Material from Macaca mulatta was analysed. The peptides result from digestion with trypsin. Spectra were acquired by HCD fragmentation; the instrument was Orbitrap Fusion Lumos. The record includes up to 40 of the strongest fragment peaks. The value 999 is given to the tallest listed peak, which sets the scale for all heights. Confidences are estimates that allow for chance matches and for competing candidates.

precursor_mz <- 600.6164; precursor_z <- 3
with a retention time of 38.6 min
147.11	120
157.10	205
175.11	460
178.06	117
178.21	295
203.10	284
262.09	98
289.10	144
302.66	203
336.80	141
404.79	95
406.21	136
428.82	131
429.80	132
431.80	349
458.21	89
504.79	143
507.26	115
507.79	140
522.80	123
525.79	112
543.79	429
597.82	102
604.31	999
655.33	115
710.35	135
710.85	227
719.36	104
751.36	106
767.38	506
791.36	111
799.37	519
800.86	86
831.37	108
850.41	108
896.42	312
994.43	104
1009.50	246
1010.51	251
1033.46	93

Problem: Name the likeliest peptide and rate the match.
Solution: TTC[+57.0215]QDGKLEYPTC[+57.0215]VK
How sure: 99%

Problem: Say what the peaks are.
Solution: [(147.11, "y1"), (175.11, "a2"), (203.10, "b2"), (262.09, "TC[+57.0215] internal"), (289.10, "C[+57.0215]Q internal"), (302.66, "y5++"), (406.21, "y3"), (458.21, "PTC[+57.0215]V internal"), (507.26, "y4"), (597.82, "y10++"), (604.31, "y5"), (655.33, "y11++"), (710.35, "y12-H2O++"), (710.85, "y12-NH3++"), (719.36, "y12++"), (767.38, "y6"), (799.37, "y13++"), (896.42, "y7"), (1009.50, "y8"), (1010.51, "y8 isotope"), (1033.46, "b9")]

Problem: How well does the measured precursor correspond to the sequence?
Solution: The m/z should be 600.6149 in theory, so the error is +2.4 ppm.